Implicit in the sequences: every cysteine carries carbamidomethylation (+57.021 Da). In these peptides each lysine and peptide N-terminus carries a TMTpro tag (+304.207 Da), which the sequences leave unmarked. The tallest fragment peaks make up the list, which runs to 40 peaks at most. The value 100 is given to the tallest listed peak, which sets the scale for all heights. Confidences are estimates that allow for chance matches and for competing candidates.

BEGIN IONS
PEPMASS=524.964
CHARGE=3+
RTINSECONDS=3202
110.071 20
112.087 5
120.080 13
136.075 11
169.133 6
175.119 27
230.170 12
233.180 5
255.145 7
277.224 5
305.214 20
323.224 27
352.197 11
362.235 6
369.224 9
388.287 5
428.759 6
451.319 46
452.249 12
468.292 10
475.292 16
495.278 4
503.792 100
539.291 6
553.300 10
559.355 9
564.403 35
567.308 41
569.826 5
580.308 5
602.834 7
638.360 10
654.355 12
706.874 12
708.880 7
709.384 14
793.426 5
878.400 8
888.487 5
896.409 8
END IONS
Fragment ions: y1 = 175.119; y3 = 369.224; y4 = 468.292; y6 = 654.355; y9++ = 503.792; b2 = 567.308; b7++ = 553.300; b8++ = 602.834; y2-NH3 = 255.145; y3-NH3 = 352.197; y5-NH3 = 580.308; y7-NH3 = 793.426; y9-NH3++ = 495.278; internal PVRGE = 539.291; internal PVRGEV = 638.360; immonium R-NH3 = 112.087; immonium F = 120.080; cleaved tag = 305.214
Proposed peptide: FDPVRGEVPPR - 0.85; else M(ox)QNDSILK - 0.10
The evidence is split between these peptides.
Chemical formula: C65[13C]7H114N18[15N]2O19 | Theoretical neutral mass: 1571.8745 Da | Explained intensity: 52% | Bond coverage: 5 of 10 | Order not shown by the fragments: F1-D2, P3-R5, G6-E7

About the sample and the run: Derived from Homo sapiens. Digested with trypsin. Fragment spectra were generated by HCD and measured on Orbitrap Exploris 480.